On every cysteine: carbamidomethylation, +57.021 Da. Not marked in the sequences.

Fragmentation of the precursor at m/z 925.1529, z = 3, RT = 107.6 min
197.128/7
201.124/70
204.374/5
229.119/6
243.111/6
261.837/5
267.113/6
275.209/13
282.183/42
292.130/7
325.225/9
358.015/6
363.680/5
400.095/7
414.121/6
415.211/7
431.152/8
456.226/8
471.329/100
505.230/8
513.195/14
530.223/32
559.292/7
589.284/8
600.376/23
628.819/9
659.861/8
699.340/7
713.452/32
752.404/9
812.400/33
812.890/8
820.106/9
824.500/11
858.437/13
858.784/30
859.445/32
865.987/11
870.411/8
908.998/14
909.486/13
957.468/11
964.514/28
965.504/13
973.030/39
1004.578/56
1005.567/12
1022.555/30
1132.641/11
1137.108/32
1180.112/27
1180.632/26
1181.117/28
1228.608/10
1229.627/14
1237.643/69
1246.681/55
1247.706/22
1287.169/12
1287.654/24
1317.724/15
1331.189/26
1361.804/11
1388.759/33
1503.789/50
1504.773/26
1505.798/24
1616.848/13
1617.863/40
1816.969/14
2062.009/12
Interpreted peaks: y2 at 275.209; y4 at 471.329; y5 at 600.376; y6 at 713.452; y8 at 1004.578; y9 at 1132.641; y10 at 1246.681; y11 at 1317.724; y12 at 1388.759; y13 at 1503.789; y13²⁺ at 752.404; y14 at 1616.848; y16 at 1816.969; y16²⁺ at 908.998; y17²⁺ at 973.030; y18²⁺ at 1022.555; y20²⁺ at 1137.108; y21²⁺ at 1180.632; y22²⁺ at 1237.643; y23²⁺ at 1287.169; b2 at 201.124; b9 at 957.468; y7-NH3 at 824.500; y17-NH3²⁺ at 964.514; y22-H2O²⁺ at 1228.608; b3-H2O at 282.183; int(PV) at 197.128; int(LD) at 229.119; int(NQ) at 243.111; int(QY) at 292.130; int(PVK) at 325.225; int(NSN(+0.98)N) at 431.152
Sequences that fit:
1. ISVNSN(+0.98)NVQSLLDAANQYQIEPVKK	0.45
2. ISVNSNN(+0.98)VQSLLDAANQYQIEPVKK	0.35
3. ISVN(+0.98)SNNVQSLLDAANQYQIEPVKK	0.20
Protein: Kelch-like protein 7 (KLHL7, Q8IXQ5); Species: Homo sapiens; Observed mass: 2772.437 Da

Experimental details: Material from Homo sapiens was analysed. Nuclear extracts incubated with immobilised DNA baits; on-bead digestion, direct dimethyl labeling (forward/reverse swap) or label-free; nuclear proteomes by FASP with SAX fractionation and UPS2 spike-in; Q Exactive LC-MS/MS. Recorded for this sample: treatment: SP1 motif DNA; method: label-free; digestion: trypsin and LysC. Proteolytic enzyme: trypsin. Fragmentation was carried out by HCD.